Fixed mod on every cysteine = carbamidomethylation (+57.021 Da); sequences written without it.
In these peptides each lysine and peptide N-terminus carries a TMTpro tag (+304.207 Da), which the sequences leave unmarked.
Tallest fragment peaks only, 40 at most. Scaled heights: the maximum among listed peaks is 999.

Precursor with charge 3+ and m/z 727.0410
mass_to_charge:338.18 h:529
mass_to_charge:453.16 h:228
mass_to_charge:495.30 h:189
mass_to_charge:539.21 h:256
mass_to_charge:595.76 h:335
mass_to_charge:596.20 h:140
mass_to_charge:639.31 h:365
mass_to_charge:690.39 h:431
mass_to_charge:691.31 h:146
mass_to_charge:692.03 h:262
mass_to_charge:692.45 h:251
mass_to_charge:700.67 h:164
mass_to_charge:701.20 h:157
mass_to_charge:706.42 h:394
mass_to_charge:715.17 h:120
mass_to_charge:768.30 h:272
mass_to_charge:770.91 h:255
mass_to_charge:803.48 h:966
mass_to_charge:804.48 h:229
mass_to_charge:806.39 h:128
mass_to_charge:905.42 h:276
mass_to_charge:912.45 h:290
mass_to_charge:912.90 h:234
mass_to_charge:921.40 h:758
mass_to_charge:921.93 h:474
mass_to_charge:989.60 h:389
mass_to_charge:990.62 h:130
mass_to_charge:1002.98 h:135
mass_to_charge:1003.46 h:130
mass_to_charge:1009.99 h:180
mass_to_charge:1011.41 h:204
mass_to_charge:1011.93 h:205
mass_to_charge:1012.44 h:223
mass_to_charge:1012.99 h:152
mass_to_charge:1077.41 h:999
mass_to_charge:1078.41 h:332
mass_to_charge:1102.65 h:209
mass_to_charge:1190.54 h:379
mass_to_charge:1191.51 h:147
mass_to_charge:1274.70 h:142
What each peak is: 338.18 (y2), 453.16 (y7(2+)), 495.30 (b6(2+)), 539.21 (y9(2+)), 595.76 (y10(2+)), 639.31 (y5), 690.39 (b4), 691.31 (b4 isotope), 706.42 (b10(2+)), 768.30 (y6), 770.91 (b11(2+)), 803.48 (b5), 804.48 (b5 isotope), 806.39 (b12(2+)), 905.42 (y7), 912.45 (b14-H2O(2+)), 921.40 (b14(2+)), 989.60 (b6), 990.62 (b6 isotope), 1002.98 (b15(2+)), 1077.41 (y9), 1078.41 (y9 isotope), 1102.65 (b7), 1190.54 (y10), 1191.51 (y10 isotope), 1274.70 (b9)
Potential peptides:
1. IGTNLWLGDHEATEYR 99%
Theoretical neutral mass: 2178.1030 Da; Mass error: -0.8 ppm; Matched intensity: 75%; Bonds covered: 10 of 15; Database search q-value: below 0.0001; Species: Streptomyces formicae; Precursor neutral mass: 2178.101 Da; Residues the ladder does not order: I1-N4, G8-D9, T13-E14

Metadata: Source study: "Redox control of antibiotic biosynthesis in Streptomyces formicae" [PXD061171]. Source species: Streptomyces formicae. Sample details: material: whole-cell biomass; medium: SFM agar; time: 5 days growth. Proteins were subjected to digestion with trypsin. For these measurements the instrument was Orbitrap Eclipse and fragmentation was done by CID. MS2 resolution: low (0.5 m/z tolerance).